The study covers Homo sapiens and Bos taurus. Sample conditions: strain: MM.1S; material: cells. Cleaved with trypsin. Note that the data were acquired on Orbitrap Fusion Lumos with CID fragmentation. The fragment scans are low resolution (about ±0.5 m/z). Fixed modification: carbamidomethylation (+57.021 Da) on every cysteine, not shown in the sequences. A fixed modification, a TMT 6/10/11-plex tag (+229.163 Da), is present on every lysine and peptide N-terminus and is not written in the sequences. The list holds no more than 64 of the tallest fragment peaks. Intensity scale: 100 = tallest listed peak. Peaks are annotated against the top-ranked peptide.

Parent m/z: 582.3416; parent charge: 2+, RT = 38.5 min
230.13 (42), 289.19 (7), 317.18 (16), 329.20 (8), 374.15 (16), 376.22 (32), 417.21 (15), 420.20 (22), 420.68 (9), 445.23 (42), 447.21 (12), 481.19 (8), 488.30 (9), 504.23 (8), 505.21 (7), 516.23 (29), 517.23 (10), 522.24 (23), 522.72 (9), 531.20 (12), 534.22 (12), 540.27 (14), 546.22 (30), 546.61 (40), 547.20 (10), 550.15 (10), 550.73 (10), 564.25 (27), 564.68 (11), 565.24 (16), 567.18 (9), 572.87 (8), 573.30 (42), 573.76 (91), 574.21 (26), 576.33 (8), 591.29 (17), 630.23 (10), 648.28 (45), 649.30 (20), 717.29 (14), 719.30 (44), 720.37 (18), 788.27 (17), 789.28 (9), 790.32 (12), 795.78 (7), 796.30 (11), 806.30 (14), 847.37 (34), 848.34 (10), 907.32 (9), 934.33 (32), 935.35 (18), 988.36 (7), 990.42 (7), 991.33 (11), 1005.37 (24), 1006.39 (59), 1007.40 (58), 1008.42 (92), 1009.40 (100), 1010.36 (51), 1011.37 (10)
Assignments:
mz,ion
376.22,y1+ +K
447.21,y2+ +A
534.22,y3+ +S
591.29,y4+ +G
648.28,y5+ +G
719.30,y6+ +A
790.32,y7+ +A
847.37,y8+ +G
317.18,b1+ +S
374.15,b2+ +G
445.23,b3+ +A
516.23,b4+ +A
630.23,b6+ +GG
717.29,b7+ +S
788.27,b8+ +A
289.19,a1+
417.21,a3+
573.76,prec-H2O++
649.30,y5+ iso1
720.37,y6+ iso1
789.28,b8+ iso1
848.34,y8+ iso1
Top candidate: SGAAGGSAK (prob. 99%)
Modified residues: only the fixed ones; Elemental formula: C43[13C]8H88N12[15N]2O16; Calculated monoisotopic mass: 1162.6712 Da; Mass error: -2.2 ppm; Matched intensity: 36%; Backbone bonds with an ion: 8 of 8; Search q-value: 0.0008; Protein's organism: Homo sapiens; Observed mass: 1162.669 Da; Order taken from the database: none